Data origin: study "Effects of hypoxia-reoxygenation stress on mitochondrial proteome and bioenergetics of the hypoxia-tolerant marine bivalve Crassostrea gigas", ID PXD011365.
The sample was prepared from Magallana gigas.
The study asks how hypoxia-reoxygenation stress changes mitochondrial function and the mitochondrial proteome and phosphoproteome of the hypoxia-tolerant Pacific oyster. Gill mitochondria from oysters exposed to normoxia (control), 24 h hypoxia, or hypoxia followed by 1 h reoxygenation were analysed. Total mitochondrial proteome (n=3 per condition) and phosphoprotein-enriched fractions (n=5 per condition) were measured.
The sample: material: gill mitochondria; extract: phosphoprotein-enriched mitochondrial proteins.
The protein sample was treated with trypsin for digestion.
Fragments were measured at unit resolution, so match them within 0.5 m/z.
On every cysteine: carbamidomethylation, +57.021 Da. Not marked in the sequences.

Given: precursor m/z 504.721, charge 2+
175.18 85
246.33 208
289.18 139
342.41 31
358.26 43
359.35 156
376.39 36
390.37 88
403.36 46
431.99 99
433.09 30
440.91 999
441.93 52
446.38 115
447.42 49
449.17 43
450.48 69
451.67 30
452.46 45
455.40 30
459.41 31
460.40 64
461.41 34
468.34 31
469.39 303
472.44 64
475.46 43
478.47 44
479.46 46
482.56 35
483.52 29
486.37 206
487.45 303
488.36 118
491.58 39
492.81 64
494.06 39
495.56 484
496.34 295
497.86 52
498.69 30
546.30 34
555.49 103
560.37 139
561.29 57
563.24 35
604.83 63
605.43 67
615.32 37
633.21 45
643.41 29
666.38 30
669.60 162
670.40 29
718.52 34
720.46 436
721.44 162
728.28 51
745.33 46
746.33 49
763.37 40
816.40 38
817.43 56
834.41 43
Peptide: AGCCNSIAR
Certainty: confident
Other candidates: nothing close
PTMs: only the fixed ones
Formula: C37H65N15O14S2
Monoisotopic mass: 1007.4277 Da
Intensity explained: 58%
Fragment annotation: 175.18 = y1+, 246.33 = y2+, 359.35 = y3+, 446.38 = y4+, 560.37 = y5+, 720.46 = y6+, 440.91 = y7++, 469.39 = y8++, 289.18 = b3+, 449.17 = b4+, 563.24 = b5+, 763.37 = b7+, 834.41 = b8+, 431.99 = y7-H2O++, 546.30 = b5-NH3+, 633.21 = b6-NH3+, 745.33 = b7-H2O+, 746.33 = b7-NH3+, 816.40 = b8-H2O+, 817.43 = b8-NH3+, 495.56 = parent-H2O++, 561.29 = y5+ 13C, 721.44 = y6+ 13C